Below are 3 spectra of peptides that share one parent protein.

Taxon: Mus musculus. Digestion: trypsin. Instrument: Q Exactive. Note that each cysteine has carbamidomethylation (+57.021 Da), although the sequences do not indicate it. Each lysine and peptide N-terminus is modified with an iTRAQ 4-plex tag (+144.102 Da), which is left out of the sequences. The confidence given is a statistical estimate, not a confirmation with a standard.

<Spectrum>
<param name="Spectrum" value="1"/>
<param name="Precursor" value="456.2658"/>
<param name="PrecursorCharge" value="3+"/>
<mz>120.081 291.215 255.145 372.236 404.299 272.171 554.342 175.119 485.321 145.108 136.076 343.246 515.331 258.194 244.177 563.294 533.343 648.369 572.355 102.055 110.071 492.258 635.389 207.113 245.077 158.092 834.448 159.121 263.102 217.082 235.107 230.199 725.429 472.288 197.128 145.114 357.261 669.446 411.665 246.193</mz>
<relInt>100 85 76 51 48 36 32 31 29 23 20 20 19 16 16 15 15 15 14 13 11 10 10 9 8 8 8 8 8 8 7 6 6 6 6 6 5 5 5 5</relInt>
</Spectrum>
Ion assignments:
mz,ion
291.215,y1
404.299,y2
533.343,y3
648.369,y4
258.194,b1
372.236,b2
485.321,b3
572.355,b4
834.448,b6
515.331,y3-H2O
554.342,b4-H2O
230.199,a1
207.113,internal SF-CO
217.082,internal DE-CO
235.107,internal SF
245.077,internal DE
263.102,internal FD
102.055,imm E
120.081,imm F
145.108,intact tag
Putative peptide: INISFDELK
Conf.: 0.99

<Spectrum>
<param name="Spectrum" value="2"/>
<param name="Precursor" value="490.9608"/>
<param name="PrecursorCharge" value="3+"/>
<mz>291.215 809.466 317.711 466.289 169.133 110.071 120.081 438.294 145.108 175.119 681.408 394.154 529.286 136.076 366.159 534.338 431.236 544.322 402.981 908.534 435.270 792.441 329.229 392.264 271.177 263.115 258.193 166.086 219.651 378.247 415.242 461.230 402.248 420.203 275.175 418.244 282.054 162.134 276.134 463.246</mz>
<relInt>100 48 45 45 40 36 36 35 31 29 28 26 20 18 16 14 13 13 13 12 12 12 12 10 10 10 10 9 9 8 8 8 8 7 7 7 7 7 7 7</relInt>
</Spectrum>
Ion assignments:
mz,ion
175.119,y1
435.270,y3
534.338,y4
681.408,y5
809.466,y6
908.534,y7
258.193,b1
329.229,b2
466.289,b3
271.177,y2-NH3
418.244,y3-NH3
792.441,y6-NH3
438.294,a3
276.134,internal QF
110.071,imm H
120.081,imm F
145.108,intact tag
Putative peptide: LAHPVQFVFLR
Conf.: 0.99

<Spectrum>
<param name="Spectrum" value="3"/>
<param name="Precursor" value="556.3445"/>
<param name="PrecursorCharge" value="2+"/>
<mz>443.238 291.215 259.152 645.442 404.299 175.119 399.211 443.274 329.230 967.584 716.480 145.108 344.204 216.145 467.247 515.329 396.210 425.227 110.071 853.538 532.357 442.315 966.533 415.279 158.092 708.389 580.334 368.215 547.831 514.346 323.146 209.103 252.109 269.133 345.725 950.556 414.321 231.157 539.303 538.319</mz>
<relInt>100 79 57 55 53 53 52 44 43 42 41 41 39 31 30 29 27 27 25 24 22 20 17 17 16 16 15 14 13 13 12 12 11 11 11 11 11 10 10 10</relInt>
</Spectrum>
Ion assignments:
mz,ion
291.215,y1
404.299,y2
532.357,y3
645.442,y4
716.480,y5
853.538,y6
259.152,b1
396.210,b2
467.247,b3
580.334,b4
708.389,b5
514.346,y3-H2O
515.329,y3-NH3
231.157,a1
368.215,a2
547.831,prec-NH3 2+
209.103,internal HA
110.071,imm H
145.108,intact tag
Putative peptide: NHALQIK
Conf.: 0.99

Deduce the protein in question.
GDP-Man:Man(3)GlcNAc(2)-PP-Dol alpha-1,2-mannosyltransferase (Alg11, Q3TZM9).

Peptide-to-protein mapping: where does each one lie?
LAHPVQFVFLR (124-134), NHALQIK (314-320), INISFDELK (374-382).

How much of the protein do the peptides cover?
5% of the protein: 27 of 492 residues.